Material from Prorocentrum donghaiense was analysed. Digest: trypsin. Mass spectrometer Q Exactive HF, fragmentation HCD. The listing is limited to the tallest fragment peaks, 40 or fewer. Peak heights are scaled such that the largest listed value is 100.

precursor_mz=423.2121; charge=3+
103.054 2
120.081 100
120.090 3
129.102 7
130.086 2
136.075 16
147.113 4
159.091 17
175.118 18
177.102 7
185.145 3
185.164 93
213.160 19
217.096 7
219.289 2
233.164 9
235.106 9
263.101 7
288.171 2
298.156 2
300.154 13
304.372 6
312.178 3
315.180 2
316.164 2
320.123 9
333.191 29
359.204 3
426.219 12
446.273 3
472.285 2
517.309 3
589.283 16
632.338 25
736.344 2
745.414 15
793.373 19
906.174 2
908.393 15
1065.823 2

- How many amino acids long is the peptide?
  10 residues.

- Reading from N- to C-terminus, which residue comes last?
  Arginine, symbol R.

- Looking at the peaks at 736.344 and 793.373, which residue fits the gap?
  The spacing comes out at 57.029. That corresponds to glycine (G), residue mass 57.021.

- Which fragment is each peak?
  y1 +R 175.118 | y2 +H 312.178 | y3 +N 426.219 | y4 +Y 589.283 | y5 +F 736.344 | y6 +G 793.373 | y7 +D 908.393 | b2 +VL 213.160 | a2 185.164 | internal-FD-CO 235.106 | internal-FD 263.101 | internal-FDG 320.123 | immonium F 120.081 | immonium Y 136.075

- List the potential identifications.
    VLFDGFYNHR (secure)

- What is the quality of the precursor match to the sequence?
  By calculation the m/z is 423.2121, which means an error of -0.1 ppm.

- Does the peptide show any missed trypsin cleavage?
  It has none.

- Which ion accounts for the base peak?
  m/z: 120.081 | Ion: immonium F | Description: the immonium ion of phenylalanine